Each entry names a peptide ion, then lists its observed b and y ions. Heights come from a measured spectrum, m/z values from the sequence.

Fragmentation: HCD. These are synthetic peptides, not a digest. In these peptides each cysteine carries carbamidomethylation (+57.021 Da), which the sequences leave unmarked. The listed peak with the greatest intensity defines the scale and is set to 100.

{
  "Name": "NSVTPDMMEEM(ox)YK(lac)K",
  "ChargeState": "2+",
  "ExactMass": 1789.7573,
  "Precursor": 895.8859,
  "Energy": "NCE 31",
  "ions": {"147.11": [21, "y1"], "202.08": [78, "b2"], "301.15": [100, "b3"], "347.23": [20, "y2"], "402.20": [52, "b4"], "523.73": [1, "y7(2+)"], "589.25": [2, "y8(2+)"], "646.76": [1, "y9(2+)"], "657.33": [6, "y4"], "695.29": [33, "y10(2+)"], "745.81": [10, "y11(2+)"], "786.37": [10, "y5"], "838.86": [1, "y13(2+)"], "876.36": [2, "b8"], "915.41": [12, "y6"], "1046.45": [13, "y7"], "1134.44": [1, "b10"], "1177.49": [17, "y8"], "1292.52": [10, "y9"], "1389.57": [57, "y10"], "1490.62": [19, "y11"], "1589.69": [1, "y12"]}
}

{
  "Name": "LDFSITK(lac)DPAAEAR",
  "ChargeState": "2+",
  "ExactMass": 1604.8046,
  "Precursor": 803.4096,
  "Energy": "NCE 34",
  "ions": {"175.12": [100, "y1"], "229.12": [26, "b2"], "246.16": [12, "y2"], "545.28": [8, "b9(2+)"], "572.30": [7, "y10(2+)"], "614.33": [69, "y6"], "729.35": [18, "y7"], "929.47": [19, "y8"], "1030.52": [45, "y9"], "1143.60": [8, "y10"], "1160.58": [19, "b10"], "1230.63": [10, "y11"], "1231.62": [17, "b11"]}
}

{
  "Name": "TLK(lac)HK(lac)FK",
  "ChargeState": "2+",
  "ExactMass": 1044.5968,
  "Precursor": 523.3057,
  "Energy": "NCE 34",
  "ions": {"147.11": [49, "y1"], "215.14": [33, "b2"], "294.18": [50, "y2"], "415.26": [31, "b3"], "494.30": [100, "y3"]}
}

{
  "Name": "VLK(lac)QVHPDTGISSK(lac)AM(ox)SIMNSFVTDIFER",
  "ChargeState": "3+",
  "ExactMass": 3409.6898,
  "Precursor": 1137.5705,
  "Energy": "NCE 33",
  "ions": {"175.12": [100, "y1"], "213.16": [13, "b2"], "226.12": [13, "y3(2+)"], "304.16": [28, "y2"], "413.28": [34, "b3"], "451.23": [78, "y3"], "541.33": [21, "b4"], "564.31": [75, "y4"], "640.40": [16, "b5"], "679.34": [20, "y5"], "777.46": [55, "b6"], "970.49": [19, "b17(2+)"], "1092.56": [21, "b19(2+)"], "1147.61": [20, "b10"], "1260.69": [33, "b11"], "1434.76": [39, "b13"], "1558.76": [30, "y13"], "1634.87": [18, "b14"]}
}

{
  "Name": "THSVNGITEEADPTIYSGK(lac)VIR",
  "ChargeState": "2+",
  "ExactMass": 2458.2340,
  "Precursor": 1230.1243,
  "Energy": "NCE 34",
  "ions": {"175.12": [17, "y1"], "239.11": [47, "b2"], "288.20": [2, "y2"], "326.15": [21, "b3"], "425.21": [4, "b4"], "539.26": [5, "b5"], "596.28": [8, "b6"], "644.41": [4, "y5"], "709.36": [8, "b7"], "731.44": [7, "y6"], "894.50": [8, "y7"], "1007.59": [2, "y8"], "1205.69": [100, "y10"], "1320.72": [6, "y11"], "1391.75": [6, "y12"], "1520.80": [8, "y13"], "1649.84": [4, "y14"], "1750.89": [10, "y15"]}
}

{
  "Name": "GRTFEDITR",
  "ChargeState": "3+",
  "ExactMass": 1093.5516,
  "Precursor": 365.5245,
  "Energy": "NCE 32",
  "ions": {"158.09": [10, "b3(2+)"], "175.12": [73, "y1"], "195.13": [16, "y3(2+)"], "214.13": [18, "b2"], "252.64": [3, "y4(2+)"], "276.17": [87, "y2"], "296.15": [7, "b5(2+)"], "315.18": [31, "b3"], "389.25": [45, "y3"], "462.25": [40, "b4"], "504.28": [100, "y4"], "519.27": [1, "y8(2+)"], "591.29": [21, "b5"], "633.32": [7, "y5"], "706.32": [40, "b6"], "819.40": [1, "b7"]}
}

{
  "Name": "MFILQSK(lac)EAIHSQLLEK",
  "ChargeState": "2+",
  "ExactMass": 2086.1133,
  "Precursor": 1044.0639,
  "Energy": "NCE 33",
  "ions": {"147.11": [7, "y1"], "276.16": [7, "y2"], "279.12": [100, "b2"], "389.24": [7, "y3"], "392.20": [61, "b3"], "502.32": [5, "y4"], "505.28": [11, "b4"], "717.41": [18, "y6"], "727.90": [5, "y12(2+)"], "848.47": [11, "y14(2+)"], "854.47": [37, "y7"], "905.01": [4, "y15(2+)"], "967.56": [13, "y8"], "1038.59": [15, "y9"], "1167.64": [21, "y10"], "1367.75": [9, "y11"], "1454.78": [43, "y12"], "1582.84": [14, "y13"], "1695.93": [13, "y14"]}
}